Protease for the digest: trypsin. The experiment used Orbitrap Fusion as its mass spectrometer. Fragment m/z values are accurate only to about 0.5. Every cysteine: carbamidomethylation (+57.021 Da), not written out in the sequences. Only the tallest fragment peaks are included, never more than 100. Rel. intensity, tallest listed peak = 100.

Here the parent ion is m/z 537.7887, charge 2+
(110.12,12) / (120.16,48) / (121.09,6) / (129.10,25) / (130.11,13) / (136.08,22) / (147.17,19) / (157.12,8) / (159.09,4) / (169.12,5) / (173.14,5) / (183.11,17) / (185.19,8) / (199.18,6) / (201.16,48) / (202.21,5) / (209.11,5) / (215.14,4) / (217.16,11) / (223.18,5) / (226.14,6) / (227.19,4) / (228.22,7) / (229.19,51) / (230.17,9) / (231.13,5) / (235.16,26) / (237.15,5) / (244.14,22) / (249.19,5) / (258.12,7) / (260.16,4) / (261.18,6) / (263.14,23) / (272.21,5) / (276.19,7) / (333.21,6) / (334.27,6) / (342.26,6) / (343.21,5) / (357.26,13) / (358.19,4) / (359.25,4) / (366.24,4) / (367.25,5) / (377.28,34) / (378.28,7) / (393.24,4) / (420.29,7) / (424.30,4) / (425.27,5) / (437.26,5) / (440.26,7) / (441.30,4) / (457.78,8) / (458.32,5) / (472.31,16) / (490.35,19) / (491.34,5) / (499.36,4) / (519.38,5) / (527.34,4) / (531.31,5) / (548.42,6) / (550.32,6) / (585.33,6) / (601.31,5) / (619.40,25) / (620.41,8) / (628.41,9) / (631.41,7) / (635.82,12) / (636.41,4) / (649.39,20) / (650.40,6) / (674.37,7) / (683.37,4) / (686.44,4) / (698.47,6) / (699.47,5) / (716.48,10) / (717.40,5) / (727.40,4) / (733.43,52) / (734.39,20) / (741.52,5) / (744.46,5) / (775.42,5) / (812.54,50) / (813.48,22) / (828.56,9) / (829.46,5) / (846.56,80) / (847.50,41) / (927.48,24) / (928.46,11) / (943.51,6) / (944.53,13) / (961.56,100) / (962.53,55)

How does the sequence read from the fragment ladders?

Precursor record: m/z 537.7887 | charge 2+ | neutral mass 1073.563 Da.

y series, read from the C-terminus, beginning at water plus a proton (19.018):
y1 147.17: +128.15 = K/Q
y2 276.19: +129.02 = E
y3 377.28: +101.09 = T
y4 490.35: +113.07 = L/I
y5 619.40: +129.05 = E
y6 733.43: +114.03 = N
y7 846.56: +113.13 = L/I
y8 961.56: +115.00 = D
Step from the last y ion to MH+: 113.01 = L/I

b ladder, starting at 1.007 for a proton, read from the N-terminus:
b2 229.19: +228.18 = possibly D + L/I, or E + V, or M + P, or N + N
b3 342.26: +113.07 = L/I
b5 585.33: +243.07 = possibly D + K/Q, or E + N, or G + W, or R + S
b6 698.47: +113.14 = L/I
What is left from the last b ion to MH+ less water: 358.09 = an unassigned stretch

The matching sequence is IDLNEITEK, which has a calculated mass of 1073.560 Da. These steps cannot tell L from I or K from Q.

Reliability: 99%
Identified fragments: 129.10 is y1-H2O, 147.17 is y1, 201.16 is a2, 229.19 is b2, 276.19 is y2, 342.26 is b3, 377.28 is y3, 378.28 is y3 13C, 472.31 is y4-H2O or y8-H2O 2+, 490.35 is y4, 491.34 is y4 13C, 585.33 is b5, 619.40 is y5, 620.41 is y5 13C, 698.47 is b6, 716.48 is y6-NH3, 717.40 is y6-NH3 13C, 733.43 is y6, 734.39 is y6 13C, 828.56 is y7-H2O, 846.56 is y7, 847.50 is y7 13C, 943.51 is y8-H2O, 944.53 is y8-NH3, 961.56 is y8, 962.53 is y8 13C